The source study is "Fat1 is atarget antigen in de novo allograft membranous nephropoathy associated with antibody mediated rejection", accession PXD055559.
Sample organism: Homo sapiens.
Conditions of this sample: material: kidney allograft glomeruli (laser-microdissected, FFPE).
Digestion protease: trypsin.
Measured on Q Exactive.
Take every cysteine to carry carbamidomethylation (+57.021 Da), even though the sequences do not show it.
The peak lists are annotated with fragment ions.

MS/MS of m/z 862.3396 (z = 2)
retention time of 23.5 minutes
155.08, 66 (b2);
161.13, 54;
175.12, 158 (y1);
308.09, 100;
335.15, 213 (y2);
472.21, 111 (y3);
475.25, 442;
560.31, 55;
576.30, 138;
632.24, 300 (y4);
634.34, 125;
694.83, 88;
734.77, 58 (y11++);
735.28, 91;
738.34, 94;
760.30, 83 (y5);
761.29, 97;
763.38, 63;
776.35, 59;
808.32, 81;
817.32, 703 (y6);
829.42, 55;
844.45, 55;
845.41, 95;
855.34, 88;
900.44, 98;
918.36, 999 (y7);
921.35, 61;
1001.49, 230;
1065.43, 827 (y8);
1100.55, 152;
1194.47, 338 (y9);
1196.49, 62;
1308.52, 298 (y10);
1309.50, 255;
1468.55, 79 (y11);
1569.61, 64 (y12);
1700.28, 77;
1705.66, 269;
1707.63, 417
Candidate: GPTCNEFTGQCHCR
Certainty: 99%
Runners-up: none
PTMs: only the fixed ones; Chemical formula: C67H102N24O24S3; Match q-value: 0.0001; Protein: Laminin subunit beta-2 (LAMB2, P55268); Residues: 1104-1117; Measured neutral mass: 1722.665 Da